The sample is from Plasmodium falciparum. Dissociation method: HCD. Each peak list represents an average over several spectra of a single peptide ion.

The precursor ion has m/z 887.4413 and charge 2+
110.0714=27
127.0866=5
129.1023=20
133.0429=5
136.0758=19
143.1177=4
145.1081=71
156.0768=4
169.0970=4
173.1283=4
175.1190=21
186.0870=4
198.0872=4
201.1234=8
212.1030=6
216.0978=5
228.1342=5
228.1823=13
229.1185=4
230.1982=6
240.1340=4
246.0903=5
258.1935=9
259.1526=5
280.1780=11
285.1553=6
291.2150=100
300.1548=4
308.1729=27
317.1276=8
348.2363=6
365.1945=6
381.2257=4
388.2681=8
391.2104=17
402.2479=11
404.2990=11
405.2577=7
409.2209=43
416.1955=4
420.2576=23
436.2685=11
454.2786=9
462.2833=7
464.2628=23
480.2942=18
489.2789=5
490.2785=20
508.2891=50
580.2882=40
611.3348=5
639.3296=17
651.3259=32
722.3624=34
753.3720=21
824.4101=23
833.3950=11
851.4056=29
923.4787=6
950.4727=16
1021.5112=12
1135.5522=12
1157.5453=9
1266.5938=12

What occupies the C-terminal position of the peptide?
Lysine, written K.

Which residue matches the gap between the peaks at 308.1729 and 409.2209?
A difference of 101.0480 is observed; it matches threonine (T), residue mass 101.0477.

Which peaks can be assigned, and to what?
C(cam) immonium: 133.0429
Y immonium: 136.0758
tag ion: 145.1081
TV-CO internal: 173.1283
NA internal: 186.0870
TV internal: 201.1234
VE internal: 229.1185
MN internal: 246.0903
a(1): 280.1780
NAV internal: 285.1553
y(1): 291.2150
AVE internal: 300.1548
b(1): 308.1729
MNA internal: 317.1276
a(2): 381.2257
b(2)-H2O: 391.2104
y(2)-H2O: 402.2479
b(2): 409.2209
VMNA internal: 416.1955
y(2): 420.2576
a(3): 480.2942
b(3)-H2O: 490.2785
b(3): 508.2891
y(3): 580.2882
a(4): 611.3348
b(4): 639.3296
y(4): 651.3259
y(5): 722.3624
b(5): 753.3720
b(6): 824.4101
y(6)-H2O: 833.3950
y(6): 851.4056
b(7): 923.4787
y(7): 950.4727
y(8): 1021.5112
y(9): 1135.5522
y(10): 1266.5938

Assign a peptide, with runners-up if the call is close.
(itraq4)-YTVMNAVEAAC(cam)EK(itraq4) [99%]

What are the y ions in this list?
y1, y2, y3, y4, y5, y6, y7, y8, y9 and y10.